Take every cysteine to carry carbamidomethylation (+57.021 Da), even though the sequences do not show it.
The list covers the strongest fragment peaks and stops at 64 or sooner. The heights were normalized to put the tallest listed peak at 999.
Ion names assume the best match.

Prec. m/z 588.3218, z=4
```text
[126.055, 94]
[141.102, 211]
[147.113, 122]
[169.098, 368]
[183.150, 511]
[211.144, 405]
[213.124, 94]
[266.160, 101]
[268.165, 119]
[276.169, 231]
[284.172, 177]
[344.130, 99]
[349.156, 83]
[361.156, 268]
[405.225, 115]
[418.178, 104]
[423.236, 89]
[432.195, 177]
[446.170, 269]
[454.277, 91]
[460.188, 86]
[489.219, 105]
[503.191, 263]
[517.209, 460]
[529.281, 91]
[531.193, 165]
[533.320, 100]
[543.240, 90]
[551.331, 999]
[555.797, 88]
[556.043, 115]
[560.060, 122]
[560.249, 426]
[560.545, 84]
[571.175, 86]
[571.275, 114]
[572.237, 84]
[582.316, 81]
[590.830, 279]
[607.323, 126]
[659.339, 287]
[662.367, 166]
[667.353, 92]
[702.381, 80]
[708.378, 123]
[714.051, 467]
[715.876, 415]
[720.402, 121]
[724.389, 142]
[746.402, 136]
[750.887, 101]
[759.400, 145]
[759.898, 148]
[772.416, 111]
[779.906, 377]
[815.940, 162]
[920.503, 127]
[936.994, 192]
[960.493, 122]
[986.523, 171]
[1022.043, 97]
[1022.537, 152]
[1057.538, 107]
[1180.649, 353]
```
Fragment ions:
551.331 y5
183.150 a2
714.051 y19^3
715.876 b13^2
211.144 b2
169.098 PA internal
1180.649 y10
590.830 y10^2
276.169 y5^2
141.102 PA-28 internal
936.994 y16^2
284.172 y2
986.523 y17^2
662.367 y6-17
815.940 y14^2
1022.537 y18^2 iso1
759.898 y13^2 iso1
759.400 y13^2
746.402 y20^3
607.323 PPAVNQ internal
147.113 y1
720.402 b7
268.165 PAV internal
405.225 PGLH internal
772.416 b14^2
266.160 y2-18
750.887 y13-17^2
1022.043 y18^2
454.277 y4
582.316 y10-17^2
Putative peptide: IPPAVNQIEAHPYLQQPGLHK
Confidence: confident, 99%
Modifications: none; Precursor mass error: -0.5 ppm; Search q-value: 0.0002; Source protein: D-xylose reductase [NAD(P)H] (AO090023000749, Q2UGR1); Protein positions: 176-196; Species: Aspergillus oryzae; Order not fixed by the main ion series: N6-Q7, E9-H11, P12-Y13, G18-L19

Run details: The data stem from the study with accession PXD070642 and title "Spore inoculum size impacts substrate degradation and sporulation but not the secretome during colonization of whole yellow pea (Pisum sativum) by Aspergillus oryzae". Species in the dataset: Lathyrus oleraceus and Aspergillus oryzae RIB40. Proteins were proteolysed with trypsin. Recorded on Orbitrap Exploris 480.